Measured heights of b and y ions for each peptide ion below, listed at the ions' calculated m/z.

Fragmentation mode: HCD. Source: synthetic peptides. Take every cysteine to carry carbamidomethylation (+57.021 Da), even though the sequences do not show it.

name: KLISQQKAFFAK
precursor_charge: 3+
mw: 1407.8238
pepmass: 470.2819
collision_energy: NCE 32
peaks:
  147.113: 705  # y1
  183.113: 44  # y3^2
  218.150: 518  # y2
  242.186: 150  # b2
  355.270: 271  # b3
  365.218: 315  # y3
  442.302: 120  # b4
  449.279: 43  # b8^2
  484.272: 58  # y8^2
  512.287: 358  # y4
  522.814: 79  # b9^2
  527.788: 745  # y9^2
  570.361: 94  # b5
  583.324: 711  # y5
  584.330: 999  # y10^2
  640.872: 373  # y11^2
  698.420: 198  # b6
  711.419: 356  # y6
  839.477: 220  # y7
  967.536: 54  # y8
  1054.568: 360  # y9

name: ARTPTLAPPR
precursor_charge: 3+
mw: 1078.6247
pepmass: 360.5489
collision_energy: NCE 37
peaks:
  136.589: 5  # y2^2
  165.100: 16  # b3^2
  175.119: 999  # y1
  185.116: 116  # y3^2
  228.146: 311  # b2
  272.172: 563  # y2
  329.193: 423  # b3
  369.224: 796  # y3
  440.262: 429  # y4
  527.294: 383  # b5
  553.346: 140  # y5
  640.378: 117  # b6

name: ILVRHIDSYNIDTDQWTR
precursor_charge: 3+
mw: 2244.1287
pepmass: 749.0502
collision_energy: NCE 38
peaks:
  175.119: 486  # y1
  227.175: 283  # b2
  276.167: 171  # y2
  310.206: 58  # b5^2
  326.244: 26  # b3
  366.748: 73  # b6^2
  424.261: 519  # b7^2
  462.246: 160  # y3
  467.777: 386  # b8^2
  482.345: 378  # b4
  549.309: 58  # b9^2
  590.305: 997  # y4
  606.330: 129  # b10^2
  619.404: 560  # b5
  705.331: 251  # y5
  732.488: 141  # b6
  806.379: 777  # y6
  847.515: 575  # b7
  921.406: 999  # y7
  934.547: 209  # b8
  985.492: 108  # b16^2
  1034.490: 250  # y8
  1066.530: 40  # y17^2
  1097.610: 128  # b9
  1148.533: 180  # y9
  1211.653: 201  # b10
  1398.628: 63  # y11

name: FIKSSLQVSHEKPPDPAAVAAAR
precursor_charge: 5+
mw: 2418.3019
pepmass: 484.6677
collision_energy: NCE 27
peaks:
  159.100: 27  # y3^2
  175.119: 84  # y1
  194.619: 97  # y4^2
  244.153: 26  # y5^2
  246.156: 225  # y2
  261.160: 43  # b2
  317.193: 547  # y3
  363.716: 14  # y8^2
  388.230: 795  # y4
  402.734: 8  # b7^2
  476.287: 7  # b4
  487.299: 78  # y5
  518.283: 14  # y11^2
  563.319: 17  # b5
  564.314: 23  # b10^2
  565.302: 97  # b15^3
  597.653: 41  # b16^3
  621.332: 221  # b17^3
  628.835: 26  # b11^2
  645.011: 999  # b18^3
  676.403: 9  # b6
  678.034: 211  # b19^3
  692.883: 10  # b12^2
  701.713: 17  # b20^3
  726.426: 17  # y8
  741.409: 10  # b13^2
  847.449: 52  # b15^2
  903.530: 10  # b8
  967.013: 38  # b18^2

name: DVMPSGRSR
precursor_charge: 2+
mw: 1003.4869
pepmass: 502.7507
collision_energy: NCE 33
peaks:
  175.119: 221  # y1
  215.103: 558  # b2
  262.151: 87  # y2
  330.183: 768  # y6^2
  395.703: 552  # y7^2
  445.237: 999  # y8^2
  562.306: 83  # y5
  659.358: 726  # y6
  790.399: 117  # y7
  830.383: 34  # b8

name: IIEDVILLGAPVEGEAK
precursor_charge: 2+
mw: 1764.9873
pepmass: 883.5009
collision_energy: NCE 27
peaks:
  147.113: 19  # y1
  218.150: 30  # y2
  227.175: 90  # b2
  356.218: 33  # b3
  404.214: 55  # y4
  471.245: 124  # b4
  533.257: 41  # y5
  570.313: 351  # b5
  683.397: 348  # b6
  729.378: 250  # y7
  796.482: 267  # b7
  800.415: 193  # y8
  857.436: 999  # y9
  909.566: 66  # b8
  966.587: 29  # b9
  970.520: 363  # y10
  1037.624: 15  # b10
  1083.604: 310  # y11
  1196.688: 205  # y12
  1295.757: 24  # y13
  1410.784: 21  # y14
  1539.826: 25  # y15

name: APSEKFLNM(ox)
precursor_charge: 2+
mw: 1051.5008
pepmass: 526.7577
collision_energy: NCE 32
peaks:
  166.053: 655  # y1
  169.097: 333  # b2
  256.129: 61  # b3
  280.096: 389  # y2
  385.172: 65  # b4
  393.180: 124  # y3
  491.239: 999  # y8^2
  513.267: 67  # b5
  540.249: 93  # y4
  660.335: 98  # b6
  668.344: 174  # y5
  773.419: 142  # b7
  797.386: 196  # y6
  884.418: 906  # y7
  887.462: 80  # b8
  981.471: 84  # y8

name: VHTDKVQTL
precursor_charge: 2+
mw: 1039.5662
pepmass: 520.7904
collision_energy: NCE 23
peaks:
  132.102: 21  # y1
  233.150: 216  # y2
  237.135: 999  # b2
  338.182: 84  # b3
  361.208: 47  # y3
  404.719: 60  # b7^2
  453.209: 16  # b4
  455.243: 313  # b8^2
  460.277: 14  # y4
  471.256: 762  # y8^2
  581.304: 27  # b5
  588.372: 21  # y5
  680.373: 50  # b6
  703.398: 85  # y6
  804.446: 784  # y7
  808.431: 122  # b7
  909.479: 7  # b8
  941.505: 11  # y8

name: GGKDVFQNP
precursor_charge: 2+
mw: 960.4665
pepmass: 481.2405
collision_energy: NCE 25
peaks:
  116.071: 999  # y1
  230.114: 344  # y2
  243.145: 225  # b3
  358.172: 156  # y3
  366.687: 118  # b7^2
  423.709: 138  # b8^2
  452.730: 27  # y8^2
  457.241: 418  # b5
  505.241: 67  # y4
  604.309: 332  # y5
  732.367: 467  # b7
  846.410: 475  # b8

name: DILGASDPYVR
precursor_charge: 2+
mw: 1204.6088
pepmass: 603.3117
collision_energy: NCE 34
peaks:
  175.119: 66  # y1
  229.118: 321  # b2
  274.187: 11  # y2
  325.169: 5  # y5^2
  342.202: 27  # b3
  399.224: 32  # b4
  404.203: 1  # y7^2
  437.251: 8  # y3
  470.261: 8  # b5
  489.256: 8  # y9^2
  534.303: 999  # y4
  649.330: 48  # y5
  736.362: 136  # y6
  807.400: 108  # y7
  864.421: 542  # y8
  977.505: 183  # y9

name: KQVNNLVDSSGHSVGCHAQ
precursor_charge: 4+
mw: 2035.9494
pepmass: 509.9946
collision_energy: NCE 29
peaks:
  147.076: 378  # y1
  218.114: 72  # y2
  257.161: 14  # b2
  258.105: 17  # y4^2
  292.661: 110  # b5^2
  349.203: 88  # b6^2
  355.172: 37  # y3
  356.229: 36  # b3
  447.526: 17  # y13^3
  448.196: 50  # y8^2
  470.272: 65  # b4
  476.706: 21  # y9^2
  489.251: 26  # b14^3
  520.222: 67  # y10^2
  563.738: 233  # y11^2
  572.225: 88  # y5
  584.315: 564  # b5
  621.252: 999  # y12^2
  670.786: 540  # y13^2
  671.293: 421  # y6
  697.399: 263  # b6
  758.325: 75  # y7

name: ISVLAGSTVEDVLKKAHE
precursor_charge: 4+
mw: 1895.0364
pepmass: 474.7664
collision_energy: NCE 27
peaks:
  148.060: 53  # y1
  201.123: 567  # b2
  242.629: 2  # y4^2
  285.119: 95  # y2
  300.192: 450  # b3
  306.677: 9  # y5^2
  356.156: 45  # y3
  356.861: 3  # y9^3
  363.219: 20  # y6^2
  389.884: 168  # y10^3
  412.753: 146  # y7^2
  413.276: 221  # b4
  423.566: 273  # y11^3
  452.577: 115  # y12^3
  470.267: 523  # y8^2
  471.584: 18  # y13^3
  484.251: 57  # y4
  484.313: 52  # b5
  495.263: 10  # y14^3
  532.958: 78  # y15^3
  534.788: 971  # y9^2
  541.334: 67  # b6
  565.981: 16  # y16^3
  583.668: 13  # b17^3
  584.322: 999  # y10^2
  594.991: 7  # y17^3
  612.346: 51  # y5
  628.366: 16  # b7
  634.846: 581  # y11^2
  678.362: 153  # y12^2
  706.873: 327  # y13^2
  729.414: 8  # b8
  742.391: 327  # y14^2
  798.933: 187  # y15^2
  824.499: 16  # y7
  939.526: 28  # y8
  1068.568: 25  # y9
  1167.637: 6  # y10

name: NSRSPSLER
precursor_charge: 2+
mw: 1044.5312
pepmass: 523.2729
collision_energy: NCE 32
peaks:
  175.119: 999  # y1
  202.082: 110  # b2
  301.169: 42  # y5^2
  304.162: 58  # y2
  344.685: 25  # y6^2
  358.183: 210  # b3
  422.735: 65  # y7^2
  436.217: 34  # b8^2
  445.215: 127  # b4
  466.251: 90  # y8^2
  504.278: 52  # y4
  601.330: 507  # y5
  629.300: 191  # b6
  688.362: 589  # y6
  742.384: 322  # b7
  871.427: 739  # b8

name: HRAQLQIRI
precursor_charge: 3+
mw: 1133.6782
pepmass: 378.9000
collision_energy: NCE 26
peaks:
  132.102: 61  # y1
  147.587: 248  # b2^2
  183.106: 60  # b3^2
  201.147: 10  # y3^2
  247.135: 702  # b4^2
  265.176: 20  # y4^2
  288.203: 231  # y2
  294.167: 67  # b2
  303.677: 285  # b5^2
  321.719: 31  # y5^2
  365.204: 118  # b3
  367.706: 459  # b6^2
  401.287: 705  # y3
  424.248: 73  # b7^2
  493.263: 509  # b4
  499.317: 624  # y8^2
  502.299: 12  # b8^2
  529.346: 999  # y4
  606.347: 183  # b5
  642.430: 319  # y5
  734.406: 76  # b6
  770.488: 40  # y6
  841.525: 105  # y7